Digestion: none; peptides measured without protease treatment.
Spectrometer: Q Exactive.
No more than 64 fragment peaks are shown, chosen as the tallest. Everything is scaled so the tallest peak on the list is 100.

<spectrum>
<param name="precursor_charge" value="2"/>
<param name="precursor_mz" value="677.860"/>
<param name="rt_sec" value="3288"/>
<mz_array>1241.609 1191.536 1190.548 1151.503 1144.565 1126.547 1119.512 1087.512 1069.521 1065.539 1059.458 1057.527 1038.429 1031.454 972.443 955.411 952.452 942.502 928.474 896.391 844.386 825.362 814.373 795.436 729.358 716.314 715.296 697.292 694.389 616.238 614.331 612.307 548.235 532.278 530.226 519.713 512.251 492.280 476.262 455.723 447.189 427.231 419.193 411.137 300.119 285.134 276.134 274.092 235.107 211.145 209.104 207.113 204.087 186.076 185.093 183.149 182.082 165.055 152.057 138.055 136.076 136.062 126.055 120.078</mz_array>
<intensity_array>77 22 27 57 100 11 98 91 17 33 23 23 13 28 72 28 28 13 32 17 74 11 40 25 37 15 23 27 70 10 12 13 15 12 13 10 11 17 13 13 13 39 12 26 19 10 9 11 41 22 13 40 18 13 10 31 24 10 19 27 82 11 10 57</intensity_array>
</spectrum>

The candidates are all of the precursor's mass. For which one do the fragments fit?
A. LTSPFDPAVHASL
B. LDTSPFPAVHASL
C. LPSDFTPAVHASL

Option C. The number of matched b and y ions is 6 for A, 6 for B and 11 for C.

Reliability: confident, 99%
Interpreted peaks: 1144.565 (y11), 1241.609 (y12), 694.389 (y7), 120.078 (imm F), 427.231 (y4), 1065.539 (b10), 928.474 (b9), 183.149 (a2), 795.436 (y8), 1057.527 (y10), 211.145 (b2), 300.119 (PSD internal), 548.235 (PSDFT internal), 942.502 (y9), 476.262 (PAVHA internal), 612.307 (b12(2+)), 447.189 (PSDF internal), 1126.547 (y11-18)
Likely co-fragmented peptide: YAFQDDRYLY (2+, m/z 677.31): 182.082 (y1), 235.107 (b2), 614.331 (y4), 729.358 (y5), 844.386 (y6), 896.391 (b7), 972.443 (y7), 1059.458 (b8), 1119.512 (y8), 1190.548 (y9)